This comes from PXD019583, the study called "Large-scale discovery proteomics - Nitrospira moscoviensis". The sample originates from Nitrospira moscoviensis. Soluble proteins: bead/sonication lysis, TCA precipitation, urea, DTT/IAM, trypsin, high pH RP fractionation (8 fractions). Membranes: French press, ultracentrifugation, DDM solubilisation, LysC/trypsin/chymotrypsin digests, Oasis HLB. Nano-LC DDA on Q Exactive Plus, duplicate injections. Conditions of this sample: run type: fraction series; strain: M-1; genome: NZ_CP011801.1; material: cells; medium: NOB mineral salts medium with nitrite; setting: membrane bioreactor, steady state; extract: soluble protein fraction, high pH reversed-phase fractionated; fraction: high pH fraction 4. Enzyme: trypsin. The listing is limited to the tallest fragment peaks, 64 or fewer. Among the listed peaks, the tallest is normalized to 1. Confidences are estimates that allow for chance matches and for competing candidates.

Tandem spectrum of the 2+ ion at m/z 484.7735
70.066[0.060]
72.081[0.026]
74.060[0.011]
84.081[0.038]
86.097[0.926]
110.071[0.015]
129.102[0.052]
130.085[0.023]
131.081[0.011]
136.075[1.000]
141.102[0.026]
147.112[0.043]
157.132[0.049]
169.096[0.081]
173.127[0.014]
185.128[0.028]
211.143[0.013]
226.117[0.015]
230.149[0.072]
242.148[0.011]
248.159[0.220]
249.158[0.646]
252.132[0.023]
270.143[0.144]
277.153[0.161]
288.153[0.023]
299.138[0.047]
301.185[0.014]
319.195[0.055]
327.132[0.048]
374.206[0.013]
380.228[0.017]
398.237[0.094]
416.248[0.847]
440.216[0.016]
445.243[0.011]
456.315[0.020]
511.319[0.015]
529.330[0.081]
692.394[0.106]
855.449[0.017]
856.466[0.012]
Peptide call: LYYIPATK
Estimated confidence: confident, 99%
Precursor mass error: -5.6 ppm | Matched intensity: 95% | Protein match: 2-oxoglutarate:ferredoxin oxidoreductase, gamma subunit (forC, A0A0K2G856) | Species: Nitrospira moscoviensis | Residues the ladder does not order: none
Explained peaks:
m/z 70.066: immonium P
m/z 74.060: immonium T
m/z 84.081: immonium K-NH3
m/z 86.097: immonium L/I
m/z 129.102: y1-H2O
m/z 130.085: y1-NH3
m/z 136.075: immonium Y
m/z 141.102: int. PA-CO
m/z 147.112: y1
m/z 169.096: int. PA
m/z 211.143: int. IP
m/z 230.149: y2-H2O
m/z 248.159: y2
m/z 249.158: a2
m/z 252.132: int. PAT-H2O
m/z 270.143: int. PAT
m/z 277.153: b2
m/z 299.138: int. YY-CO
m/z 301.185: y3-H2O
m/z 319.195: y3
m/z 327.132: int. YY
m/z 374.206: int. YIP
m/z 398.237: y4-H2O
m/z 416.248: y4
m/z 440.216: b3
m/z 445.243: int. YIPA
m/z 511.319: y5-H2O
m/z 529.330: y5
m/z 692.394: y6
m/z 855.449: y7